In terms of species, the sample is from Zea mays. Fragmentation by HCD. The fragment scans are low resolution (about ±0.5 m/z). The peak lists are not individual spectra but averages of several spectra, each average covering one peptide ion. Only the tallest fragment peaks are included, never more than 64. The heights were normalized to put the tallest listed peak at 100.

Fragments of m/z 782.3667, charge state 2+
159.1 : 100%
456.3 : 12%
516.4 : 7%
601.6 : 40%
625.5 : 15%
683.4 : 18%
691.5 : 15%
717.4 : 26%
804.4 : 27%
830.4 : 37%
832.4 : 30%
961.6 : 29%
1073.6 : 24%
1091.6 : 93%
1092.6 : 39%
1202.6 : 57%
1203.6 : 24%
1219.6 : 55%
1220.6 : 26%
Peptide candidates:
1. TGSVQDFWMDHIK	fairly high, 90%
Modifications: none | Elemental formula: C70H102N18O21S | Calculated mass: 1562.7188 Da | Matched intensity: 61% | Bond coverage: 2 of 12
Annotated peaks: 1091.6 (y8), 1219.6 (y9), 625.5 (y5-18), 1073.6 (y8-18), 1202.6 (y9-17), 601.6 (y9-18^2), 456.3 (b5-17), 717.4 (b7-18), 1092.6 (y8 13C), 1203.6 (y9-17 13C), 1220.6 (y9 13C)